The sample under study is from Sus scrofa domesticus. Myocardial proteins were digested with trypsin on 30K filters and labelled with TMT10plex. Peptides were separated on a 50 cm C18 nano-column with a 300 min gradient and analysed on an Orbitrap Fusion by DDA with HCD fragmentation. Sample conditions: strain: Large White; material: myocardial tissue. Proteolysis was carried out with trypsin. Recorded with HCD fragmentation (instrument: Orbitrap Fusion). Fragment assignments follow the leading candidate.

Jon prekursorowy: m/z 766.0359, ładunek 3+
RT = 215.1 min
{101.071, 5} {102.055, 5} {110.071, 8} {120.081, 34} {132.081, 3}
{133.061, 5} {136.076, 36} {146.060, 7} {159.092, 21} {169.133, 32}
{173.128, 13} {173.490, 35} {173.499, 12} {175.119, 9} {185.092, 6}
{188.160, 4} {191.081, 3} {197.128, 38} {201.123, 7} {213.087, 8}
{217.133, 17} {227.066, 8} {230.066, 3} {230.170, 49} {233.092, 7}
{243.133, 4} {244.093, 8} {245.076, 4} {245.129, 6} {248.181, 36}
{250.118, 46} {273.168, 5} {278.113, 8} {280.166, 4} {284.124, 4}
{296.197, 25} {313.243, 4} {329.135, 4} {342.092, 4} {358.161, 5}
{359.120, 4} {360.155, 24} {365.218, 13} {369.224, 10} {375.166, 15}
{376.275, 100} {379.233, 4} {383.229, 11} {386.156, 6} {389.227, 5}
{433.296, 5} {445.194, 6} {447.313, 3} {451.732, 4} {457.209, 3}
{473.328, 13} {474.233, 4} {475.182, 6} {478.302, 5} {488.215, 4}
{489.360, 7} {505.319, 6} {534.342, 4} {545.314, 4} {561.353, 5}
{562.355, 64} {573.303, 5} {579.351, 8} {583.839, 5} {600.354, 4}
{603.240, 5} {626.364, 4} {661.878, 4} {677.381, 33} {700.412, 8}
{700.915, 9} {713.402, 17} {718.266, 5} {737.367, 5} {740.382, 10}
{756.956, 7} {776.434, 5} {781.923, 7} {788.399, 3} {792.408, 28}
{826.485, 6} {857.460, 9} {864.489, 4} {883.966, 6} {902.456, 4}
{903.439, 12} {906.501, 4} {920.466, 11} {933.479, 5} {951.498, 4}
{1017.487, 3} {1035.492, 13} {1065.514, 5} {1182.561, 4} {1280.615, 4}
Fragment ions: 101.071 immonium Q, 102.055 immonium E, 120.081 immonium F, 136.076 immonium Y, 159.092 immonium W, 230.170 intact tag, 250.118 a2, 273.168 y2-NH3++, 278.113 b2, 296.197 int. PVV, 358.161 int. IED, 359.120 int. DQD, 360.155 int. DPF, 375.166 b3, 376.275 y1, 383.229 int. PVVS, 445.194 int. SIED, 451.732 y5-H2O++, 457.209 b4-NH3, 474.233 b4, 475.182 int. DPFD, 488.215 int. PFDQ, 562.355 y2, 573.303 b5, 603.240 int. PFDQD, 677.381 y3, 718.266 int. PFDQDD, 792.408 y4, 902.456 b8, 903.439 y5-NH3, 920.466 y5, 1017.487 b9, 1035.492 y6, 1182.561 y7
Leading candidate: NYPVVSIEDPFDQDDWK[TMT6plex]
Confidence in the match: confident, 99%
Molecular formula: C102[13C]4H151N22[15N]O34
Calculated monoisotopic mass: 2295.0898 Da
Bonds covered: 13 of 16
Observed mass: 2295.086 Da